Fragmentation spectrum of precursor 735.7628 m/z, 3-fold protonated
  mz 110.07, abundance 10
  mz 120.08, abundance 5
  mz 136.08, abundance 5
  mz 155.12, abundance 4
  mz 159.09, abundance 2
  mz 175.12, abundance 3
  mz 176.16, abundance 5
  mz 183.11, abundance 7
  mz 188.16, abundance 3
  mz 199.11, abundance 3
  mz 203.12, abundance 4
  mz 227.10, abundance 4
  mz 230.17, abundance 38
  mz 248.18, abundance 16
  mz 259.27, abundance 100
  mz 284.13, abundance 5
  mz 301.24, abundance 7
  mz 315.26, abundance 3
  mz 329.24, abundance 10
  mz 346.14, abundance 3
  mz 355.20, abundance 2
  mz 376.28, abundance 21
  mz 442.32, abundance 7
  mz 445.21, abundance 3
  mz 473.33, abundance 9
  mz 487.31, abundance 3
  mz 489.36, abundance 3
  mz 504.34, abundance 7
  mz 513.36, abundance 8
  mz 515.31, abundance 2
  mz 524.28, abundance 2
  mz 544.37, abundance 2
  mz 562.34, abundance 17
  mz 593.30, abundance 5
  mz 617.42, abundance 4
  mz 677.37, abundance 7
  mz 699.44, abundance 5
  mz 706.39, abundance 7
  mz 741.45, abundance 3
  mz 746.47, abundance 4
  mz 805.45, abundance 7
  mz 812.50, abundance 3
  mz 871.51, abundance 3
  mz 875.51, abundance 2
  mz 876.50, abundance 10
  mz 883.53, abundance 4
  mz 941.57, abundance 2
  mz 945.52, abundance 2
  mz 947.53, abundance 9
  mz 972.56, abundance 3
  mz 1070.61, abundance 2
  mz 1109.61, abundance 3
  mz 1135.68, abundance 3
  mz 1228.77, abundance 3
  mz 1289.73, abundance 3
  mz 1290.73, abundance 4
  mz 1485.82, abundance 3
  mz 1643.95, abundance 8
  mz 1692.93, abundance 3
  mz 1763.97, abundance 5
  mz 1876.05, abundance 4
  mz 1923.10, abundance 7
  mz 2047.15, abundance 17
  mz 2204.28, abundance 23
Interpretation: [+229.1629]-VIAWLEETK[+229.1629]N[+0.9840]GEK[+229.1629]
Certainty: very high
Precursor mass error: +0.2 ppm; Bond coverage: 9 of 12; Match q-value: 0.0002; Source protein: Leucine--tRNA ligase (leuS, P36430); Protein positions: 394-406; Taxon: Bacillus subtilis; Neutral mass: 2204.267 Da
Matched peaks:
  mz 110.07, abundance 10, assignment unknown
  mz 120.08, abundance 5, assignment unknown
  mz 136.08, abundance 5, assignment unknown
  mz 155.12, abundance 4, assignment unknown
  mz 159.09, abundance 2, assignment immonium W
  mz 175.12, abundance 3, assignment unknown
  mz 176.16, abundance 5, assignment unknown
  mz 183.11, abundance 7, assignment unknown
  mz 188.16, abundance 3, assignment unknown
  mz 199.11, abundance 3, assignment unknown
  mz 203.12, abundance 4, assignment unknown
  mz 227.10, abundance 4, assignment unknown
  mz 230.17, abundance 38, assignment tag ion
  mz 248.18, abundance 16, assignment unknown
  mz 259.27, abundance 100, assignment unknown
  mz 284.13, abundance 5, assignment unknown
  mz 301.24, abundance 7, assignment a1
  mz 315.26, abundance 3, assignment unknown
  mz 329.24, abundance 10, assignment b1
  mz 346.14, abundance 3, assignment unknown
  mz 355.20, abundance 2, assignment unknown
  mz 376.28, abundance 21, assignment y1
  mz 442.32, abundance 7, assignment b2
  mz 445.21, abundance 3, assignment unknown
  mz 473.33, abundance 9, assignment unknown
  mz 487.31, abundance 3, assignment y2-H2O
  mz 489.36, abundance 3, assignment unknown
  mz 504.34, abundance 7, assignment unknown
  mz 513.36, abundance 8, assignment b3
  mz 515.31, abundance 2, assignment unknown
  mz 524.28, abundance 2, assignment unknown
  mz 544.37, abundance 2, assignment unknown
  mz 562.34, abundance 17, assignment y3
  mz 593.30, abundance 5, assignment unknown
  mz 617.42, abundance 4, assignment unknown
  mz 677.37, abundance 7, assignment y4
  mz 699.44, abundance 5, assignment b4
  mz 706.39, abundance 7, assignment unknown
  mz 741.45, abundance 3, assignment unknown
  mz 746.47, abundance 4, assignment unknown
  mz 805.45, abundance 7, assignment unknown
  mz 812.50, abundance 3, assignment unknown
  mz 871.51, abundance 3, assignment unknown
  mz 875.51, abundance 2, assignment unknown
  mz 876.50, abundance 10, assignment unknown
  mz 883.53, abundance 4, assignment unknown
  mz 941.57, abundance 2, assignment b6
  mz 945.52, abundance 2, assignment unknown
  mz 947.53, abundance 9, assignment unknown
  mz 972.56, abundance 3, assignment unknown
  mz 1070.61, abundance 2, assignment b7
  mz 1109.61, abundance 3, assignment unknown
  mz 1135.68, abundance 3, assignment y6
  mz 1228.77, abundance 3, assignment unknown
  mz 1289.73, abundance 3, assignment unknown
  mz 1290.73, abundance 4, assignment unknown
  mz 1485.82, abundance 3, assignment unknown
  mz 1643.95, abundance 8, assignment b10
  mz 1692.93, abundance 3, assignment y10
  mz 1763.97, abundance 5, assignment y11
  mz 1876.05, abundance 4, assignment unknown
  mz 1923.10, abundance 7, assignment unknown
  mz 2047.15, abundance 17, assignment unknown
  mz 2204.28, abundance 23, assignment unknown

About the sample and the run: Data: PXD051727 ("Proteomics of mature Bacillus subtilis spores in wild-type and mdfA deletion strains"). This sample is of Bacillus subtilis PY79 origin. Conditions of this sample: strain: PY79; material: mature spores; extract: high pH reversed-phase peptide fraction; fraction: 4. Digestion was done with trypsin. MS instrument: Orbitrap Fusion.